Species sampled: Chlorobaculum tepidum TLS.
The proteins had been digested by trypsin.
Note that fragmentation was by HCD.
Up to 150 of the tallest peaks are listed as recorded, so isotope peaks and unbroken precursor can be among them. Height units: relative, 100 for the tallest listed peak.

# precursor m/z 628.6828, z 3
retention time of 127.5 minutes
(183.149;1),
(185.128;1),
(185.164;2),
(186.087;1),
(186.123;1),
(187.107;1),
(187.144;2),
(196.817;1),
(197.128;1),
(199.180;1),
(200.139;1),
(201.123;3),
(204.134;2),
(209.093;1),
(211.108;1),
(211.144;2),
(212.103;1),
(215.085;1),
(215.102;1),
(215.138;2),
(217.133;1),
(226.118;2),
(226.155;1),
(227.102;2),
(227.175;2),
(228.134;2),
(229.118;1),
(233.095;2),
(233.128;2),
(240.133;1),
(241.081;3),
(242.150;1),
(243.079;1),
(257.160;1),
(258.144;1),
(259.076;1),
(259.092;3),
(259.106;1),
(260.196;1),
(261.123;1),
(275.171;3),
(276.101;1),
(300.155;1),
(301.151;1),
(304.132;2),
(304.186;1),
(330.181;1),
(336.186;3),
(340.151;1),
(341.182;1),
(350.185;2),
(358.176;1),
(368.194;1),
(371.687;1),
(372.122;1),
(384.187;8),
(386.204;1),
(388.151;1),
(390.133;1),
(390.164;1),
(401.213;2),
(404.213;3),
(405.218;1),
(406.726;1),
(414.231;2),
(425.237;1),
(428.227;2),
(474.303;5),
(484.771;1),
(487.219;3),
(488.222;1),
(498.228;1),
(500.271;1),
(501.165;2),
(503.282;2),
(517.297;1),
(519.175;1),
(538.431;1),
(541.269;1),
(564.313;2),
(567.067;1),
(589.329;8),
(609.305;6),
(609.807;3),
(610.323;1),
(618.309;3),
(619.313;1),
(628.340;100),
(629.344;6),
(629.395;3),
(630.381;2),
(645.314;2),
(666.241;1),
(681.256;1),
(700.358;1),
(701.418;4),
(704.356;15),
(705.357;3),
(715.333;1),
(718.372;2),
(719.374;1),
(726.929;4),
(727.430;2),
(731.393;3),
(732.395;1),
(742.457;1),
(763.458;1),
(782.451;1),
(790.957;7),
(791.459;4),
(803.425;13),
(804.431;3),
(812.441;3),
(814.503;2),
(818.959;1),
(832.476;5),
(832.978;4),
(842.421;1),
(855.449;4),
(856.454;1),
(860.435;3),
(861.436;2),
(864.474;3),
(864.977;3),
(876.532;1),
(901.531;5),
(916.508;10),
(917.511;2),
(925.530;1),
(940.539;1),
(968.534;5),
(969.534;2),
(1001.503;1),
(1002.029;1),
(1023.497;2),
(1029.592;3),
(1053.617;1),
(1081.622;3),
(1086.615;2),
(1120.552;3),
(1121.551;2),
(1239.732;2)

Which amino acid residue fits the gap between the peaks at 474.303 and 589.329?
Measured gap 115.026 versus residue mass 115.027: a match to aspartate (D).

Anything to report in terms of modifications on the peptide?
Yes, record oxidation on M3.

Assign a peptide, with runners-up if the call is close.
{"GVM[Oxidation]QGRPIILVDDSIVR": 0.99}

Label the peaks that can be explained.
ion	m/z
b3-CH4SO	240.133
y2-NH3	257.160
b3	304.132
b4-CH4SO	368.194
b7²⁺	371.687
b8²⁺	428.227
y4	474.303
b9²⁺	484.771
y5	589.329
b6	645.314
y6	704.356
y6+i	705.357
y13²⁺	726.929
y13²⁺+i	727.430
y14-NH3²⁺	782.451
y14²⁺	790.957
y14²⁺+i	791.459
y7	803.425
y7+i	804.431
y15-CH4SO²⁺	832.476
y15-CH4SO²⁺+i	832.978
b8	855.449
b8+i	856.454
y15²⁺	864.474
y15²⁺+i	864.977
y8	916.508
y8+i	917.511
a9	940.539
b9	968.534
b9+i	969.534
y9	1029.592
a10	1053.617
b10	1081.622
y11	1239.732

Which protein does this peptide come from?
Amidophosphoribosyltransferase (purF, Q8KFL3), residues 364 to 380.

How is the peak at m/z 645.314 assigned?
What appears at m/z 645.314 is b6, namely the first 6 residues (GVMQGR), charge 1+.

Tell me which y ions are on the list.
y4, y5, y6, y7, y8, y9, y11, y13, y14 and y15.